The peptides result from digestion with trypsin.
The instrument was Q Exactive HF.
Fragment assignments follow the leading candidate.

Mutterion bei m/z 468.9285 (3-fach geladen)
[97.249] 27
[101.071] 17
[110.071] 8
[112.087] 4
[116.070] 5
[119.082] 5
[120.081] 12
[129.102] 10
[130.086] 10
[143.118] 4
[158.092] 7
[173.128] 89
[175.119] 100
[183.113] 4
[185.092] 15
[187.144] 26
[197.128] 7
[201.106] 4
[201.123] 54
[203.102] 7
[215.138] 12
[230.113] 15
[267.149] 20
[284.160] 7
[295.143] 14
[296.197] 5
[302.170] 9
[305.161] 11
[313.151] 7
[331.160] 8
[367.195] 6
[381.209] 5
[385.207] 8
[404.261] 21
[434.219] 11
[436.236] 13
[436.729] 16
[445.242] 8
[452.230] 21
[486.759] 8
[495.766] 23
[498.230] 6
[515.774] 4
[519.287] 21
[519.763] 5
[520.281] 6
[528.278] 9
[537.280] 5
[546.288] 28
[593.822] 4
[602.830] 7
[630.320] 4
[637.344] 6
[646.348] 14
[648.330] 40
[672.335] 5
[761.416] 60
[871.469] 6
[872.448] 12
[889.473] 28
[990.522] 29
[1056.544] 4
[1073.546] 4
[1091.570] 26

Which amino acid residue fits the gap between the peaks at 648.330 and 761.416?
Gap of 113.086 observed, consistent with residue mass 113.084 for leucine or isoleucine (L/I).

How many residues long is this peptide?
12 residues in total.

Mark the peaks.
101.071  Imm-Q
112.087  Imm-R-NH3
158.092  y1-NH3
173.128  a2
175.119  y1
183.113  b2-H2O
185.092  internal TT-H2O
187.144  internal LT-CO
197.128  internal LT-H2O
201.123  b2
203.102  internal TT
215.138  internal LT
230.113  internal TQ
284.160  internal SLT-H2O
296.197  b3-H2O
302.170  internal SLT
313.151  internal TTQ-H2O
331.160  internal TTQ
381.209  y6(2+)
404.261  y3
436.236  y7-H2O(2+)
436.729  y7-NH3(2+)
445.242  y7(2+)
486.759  y8-H2O(2+)
495.766  y8(2+)
519.287  y4
537.280  y9-H2O(2+)
546.288  y9(2+)
593.822  y10-H2O(2+)
602.830  y10(2+)
630.320  y5-H2O
637.344  y11-H2O(2+)
646.348  y11(2+)
648.330  y5
761.416  y6
871.469  y7-H2O
872.448  y7-NH3
889.473  y7
990.522  y8
1091.570  y9

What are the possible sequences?
ISLTTQLEDTKR
Probability: 99%

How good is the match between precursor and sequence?
We calculate m/z 468.9279, so the error is +1.2 ppm.

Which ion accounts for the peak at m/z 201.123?
m/z 201.123 is labelled b2, which refers to the first 2 residues (IS), charge 1+.

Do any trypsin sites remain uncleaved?
Uncut after K11; total 1.